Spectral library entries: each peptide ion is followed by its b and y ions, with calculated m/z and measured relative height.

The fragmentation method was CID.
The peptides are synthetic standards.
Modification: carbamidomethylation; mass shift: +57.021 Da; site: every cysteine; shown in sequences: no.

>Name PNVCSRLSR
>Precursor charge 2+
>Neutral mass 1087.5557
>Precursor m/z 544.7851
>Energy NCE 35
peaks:
#1 991.51:7 y8
#2 914.45:100 b8
#3 877.47:16 y7
#4 827.42:25 b7
#5 778.40:22 y6
#6 714.34:42 b6
#7 618.37:25 y5
#8 558.23:17 b5
#9 531.34:26 y4
#10 496.26:81 y8(2+)
#11 471.20:57 b4
#12 439.24:55 y7(2+)
#13 414.21:7 b7(2+)
#14 389.70:21 y6(2+)
#15 375.24:42 y3
#16 357.67:22 b6(2+)
#17 311.17:45 b3
#18 309.69:8 y5(2+)
#19 266.17:10 y4(2+)
#20 262.15:19 y2
#21 212.10:99 b2
#22 175.12:52 y1

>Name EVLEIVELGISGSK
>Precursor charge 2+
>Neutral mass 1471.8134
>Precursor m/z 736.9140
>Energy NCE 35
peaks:
#1 1343.78:1 y13
#2 1326.72:6 b13
#3 1244.71:13 y12
#4 1239.68:1 b12
#5 1182.66:27 b11
#6 1131.63:18 y11
#7 1095.63:28 b10
#8 1002.58:49 y10
#9 982.55:26 b9
#10 925.52:61 b8
#11 889.50:92 y9
#12 812.44:30 b7
#13 790.43:59 y8
#14 683.40:27 b6
#15 672.39:1 y13(2+)
#16 661.39:39 y7
#17 622.86:17 y12(2+)
#18 584.33:28 b5
#19 566.32:20 y11(2+)
#20 548.30:100 y6
#21 501.80:1 y10(2+)
#22 491.28:27 y5
#23 471.24:19 b4
#24 378.20:28 y4
#25 342.20:8 b3
#26 331.20:1 y7(2+)
#27 291.17:14 y3
#28 234.14:2 y2
#29 229.12:3 b2

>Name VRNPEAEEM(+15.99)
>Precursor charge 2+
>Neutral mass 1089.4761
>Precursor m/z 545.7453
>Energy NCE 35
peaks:
#1 991.41:1 y8
#2 925.44:96 b8
#3 835.31:29 y7
#4 796.39:100 b7
#5 721.27:33 y6
#6 667.35:79 b6
#7 624.22:3 y5
#8 596.32:71 b5
#9 496.21:11 y8(2+)
#10 495.18:44 y4
#11 467.27:5 b4
#12 463.22:16 b8(2+)
#13 424.14:22 y3
#14 398.70:1 b7(2+)
#15 370.22:36 b3
#16 334.18:1 b6(2+)
#17 295.10:32 y2
#18 256.18:17 b2
#19 166.05:21 y1

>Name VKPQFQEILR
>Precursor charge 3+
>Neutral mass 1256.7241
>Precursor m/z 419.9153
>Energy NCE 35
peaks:
#1 970.54:1 b8
#2 933.52:1 y7
#3 857.45:1 b7
#4 805.46:2 y6
#5 728.41:1 b6
#6 658.39:5 y5
#7 600.35:3 b5
#8 579.84:22 y9(2+)
#9 542.31:1 b9(2+)
#10 530.33:28 y4
#11 515.79:100 y8(2+)
#12 485.77:2 b8(2+)
#13 467.26:1 y7(2+)
#14 453.28:2 b4
#15 429.23:1 b7(2+)
#16 403.23:10 y6(2+)
#17 401.29:34 y3
#18 364.71:5 b6(2+)
#19 329.70:2 y5(2+)
#20 325.22:1 b3
#21 300.68:3 b5(2+)
#22 288.20:10 y2
#23 265.67:1 y4(2+)
#24 228.17:22 b2
#25 227.14:2 b4(2+)
#26 201.15:2 y3(2+)
#27 175.12:4 y1
#28 163.12:1 b3(2+)

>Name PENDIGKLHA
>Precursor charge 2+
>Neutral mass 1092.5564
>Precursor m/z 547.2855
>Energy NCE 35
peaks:
#1 1004.52:1 b9
#2 996.51:2 y9
#3 867.47:16 y8
#4 867.46:16 b8
#5 754.37:3 b7
#6 753.43:2 y7
#7 638.40:10 y6
#8 626.28:1 b6
#9 569.26:5 b5
#10 525.31:20 y5
#11 502.76:100 b9(2+)
#12 498.76:3 y9(2+)
#13 468.29:2 y4
#14 456.17:13 b4
#15 434.24:6 y8(2+)
#16 434.23:6 b8(2+)
#17 377.69:1 b7(2+)
#18 377.22:1 y7(2+)
#19 341.15:3 b3
#20 340.20:3 y3
#21 319.70:1 y6(2+)
#22 263.16:1 y5(2+)
#23 227.11:10 y2
#24 227.10:10 b2

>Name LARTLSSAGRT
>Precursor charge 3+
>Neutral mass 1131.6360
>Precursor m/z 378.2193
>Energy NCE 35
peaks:
#1 800.46:1 b8
#2 792.42:1 y8
#3 729.43:7 b7
#4 691.37:1 y7
#5 642.39:21 b6
#6 578.29:21 y6
#7 555.36:40 b5
#8 510.28:53 y10(2+)
#9 507.30:5 b10(2+)
#10 491.26:54 y5
#11 474.76:44 y9(2+)
#12 442.28:9 b4
#13 429.25:2 b9(2+)
#14 404.23:78 y4
#15 400.73:29 b8(2+)
#16 396.71:1 y8(2+)
#17 365.22:17 b7(2+)
#18 346.19:3 y7(2+)
#19 341.23:6 b3
#20 333.19:100 y3
#21 321.70:31 b6(2+)
#22 289.65:22 y6(2+)
#23 278.18:32 b5(2+)
#24 276.17:2 y2
#25 246.13:33 y5(2+)
#26 221.64:1 b4(2+)
#27 202.62:12 y4(2+)
#28 185.13:8 b2
#29 171.12:1 b3(2+)
#30 167.10:1 y3(2+)
#31 138.59:1 y2(2+)
#32 120.07:2 y1

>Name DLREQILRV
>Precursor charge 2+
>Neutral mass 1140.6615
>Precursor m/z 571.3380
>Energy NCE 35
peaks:
#1 1024.59:1 b8
#2 868.49:2 b7
#3 757.46:2 y6
#4 755.40:2 b6
#5 642.32:1 b5
#6 628.41:2 y5
#7 514.26:100 b4
#8 513.82:100 y8(2+)
#9 512.80:5 b8(2+)
#10 500.36:1 y4
#11 457.28:2 y7(2+)
#12 434.75:1 b7(2+)
#13 387.27:1 y3
#14 385.22:1 b3
#15 378.21:1 b6(2+)
#16 321.66:1 b5(2+)
#17 274.19:1 y2
#18 229.12:1 b2

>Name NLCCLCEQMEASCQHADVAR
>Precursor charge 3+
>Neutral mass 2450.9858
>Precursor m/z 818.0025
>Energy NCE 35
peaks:
#1 1784.65:1 b14
#2 1631.69:1 y14
#3 1502.65:1 y13
#4 1496.56:1 b12
#5 1409.53:1 b11
#6 1374.59:1 y12
#7 1338.49:1 b10
#8 1243.55:1 y11
#9 1209.45:1 b9
#10 1169.48:1 y19(2+)
#11 1139.44:1 b19(2+)
#12 1114.51:4 y10
#13 1112.94:100 y18(2+)
#14 1078.41:1 b8
#15 1054.39:2 b17(2+)
#16 1043.47:2 y9
#17 1032.92:61 y17(2+)
#18 996.88:1 b16(2+)
#19 956.44:1 y8
#20 952.91:26 y16(2+)
#21 950.35:2 b7
#22 896.36:40 y15(2+)
#23 796.41:4 y7
#24 751.83:6 y13(2+)
#25 687.80:5 y12(2+)
#26 668.35:5 y6
#27 661.28:3 b5
#28 622.28:4 y11(2+)
#29 557.76:4 y10(2+)
#30 548.20:2 b4
#31 531.29:3 y5
#32 522.24:4 y9(2+)
#33 478.72:2 y8(2+)
#34 460.25:1 y4
#35 388.16:5 b3
#36 345.22:2 y3
#37 334.68:1 y6(2+)
#38 266.15:1 y5(2+)
#39 246.16:1 y2
#40 228.13:1 b2

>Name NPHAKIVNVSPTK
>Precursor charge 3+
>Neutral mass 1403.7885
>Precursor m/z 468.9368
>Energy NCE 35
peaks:
#1 1060.59:1 b10
#2 1056.64:1 y10
#3 985.60:1 y9
#4 857.51:1 y8
#5 760.45:1 b7
#6 744.43:1 y7
#7 661.38:5 b6
#8 645.36:20 y6
#9 629.85:16 b12(2+)
#10 597.35:100 y11(2+)
#11 579.32:1 b11(2+)
#12 548.29:5 b5
#13 531.31:8 y5
#14 530.80:2 b10(2+)
#15 528.82:40 y10(2+)
#16 493.31:4 y9(2+)
#17 487.28:3 b9(2+)
#18 437.75:9 b8(2+)
#19 432.25:12 y4
#20 429.26:9 y8(2+)
#21 380.73:6 b7(2+)
#22 349.16:4 b3
#23 345.21:3 y3
#24 331.19:10 b6(2+)
#25 323.18:4 y6(2+)
#26 266.16:1 y5(2+)
#27 248.16:1 y2
#28 212.10:9 b2
#29 175.08:2 b3(2+)
#30 173.11:1 y3(2+)
#31 147.11:6 y1